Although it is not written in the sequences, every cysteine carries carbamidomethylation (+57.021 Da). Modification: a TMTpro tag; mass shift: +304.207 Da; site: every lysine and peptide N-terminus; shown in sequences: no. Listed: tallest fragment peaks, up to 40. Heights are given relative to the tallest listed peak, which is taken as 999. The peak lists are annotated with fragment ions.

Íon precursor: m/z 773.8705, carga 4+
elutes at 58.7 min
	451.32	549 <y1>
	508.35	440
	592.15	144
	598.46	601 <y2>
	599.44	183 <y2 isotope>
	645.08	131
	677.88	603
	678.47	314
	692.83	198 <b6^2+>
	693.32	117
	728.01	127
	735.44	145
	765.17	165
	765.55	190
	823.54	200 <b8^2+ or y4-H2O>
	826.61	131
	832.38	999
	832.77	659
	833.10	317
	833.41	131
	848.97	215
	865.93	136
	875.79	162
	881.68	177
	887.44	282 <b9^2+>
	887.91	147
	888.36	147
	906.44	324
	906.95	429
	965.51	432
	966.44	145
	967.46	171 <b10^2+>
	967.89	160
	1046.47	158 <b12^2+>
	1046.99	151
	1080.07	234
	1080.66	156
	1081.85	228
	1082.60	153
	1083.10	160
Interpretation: DQECDKFNQCGTCNEFK, 0.99
Modifications: only the fixed ones | Chemical formula: C111[13C]21H205N29[15N]6O43S3 | Precursor error: -2.9 ppm | Bond coverage: 6 of 16 | Source protein: Cathepsin Z (CTSZ, Q9UBR2) | Residues: 161-177 | Protein's organism: Homo sapiens | Precursor neutral mass: 3091.453 Da | Order not shown by the fragments: D1-K6, F7-Q9, G11-T12, C13-E15

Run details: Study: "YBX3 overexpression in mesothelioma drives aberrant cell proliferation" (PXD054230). Source species: Homo sapiens. The study examines changes in RNA-binding proteins in malignant pleural mesothelioma using orthogonal organic phase separation (OOPS). Interfaces (RNA-bound proteins) and inputs (total proteome) of three patient-derived mesothelioma cell lines and healthy primary control cells grown under standard conditions were TMT-multiplexed and analysed, with each deposited result covering all cell lines. OOPS (AGPC phase partition) interfaces and inputs solubilised in RapiGest, reduced, alkylated, trypsin digested, TMTpro labelled, high-pH reverse-phase fractionated; nano-LC C18 on Orbitrap Eclipse, DDA with TMT MS2/MS3. Experimental condition: material: cultured cells; mixed conditions: mesothelioma patient-derived cell lines 7T, 8T, 13T and healthy primary control cells. Protein digestion was performed with trypsin. The spectra were recorded with CID fragmentation. MS2 resolution: low (0.5 m/z tolerance).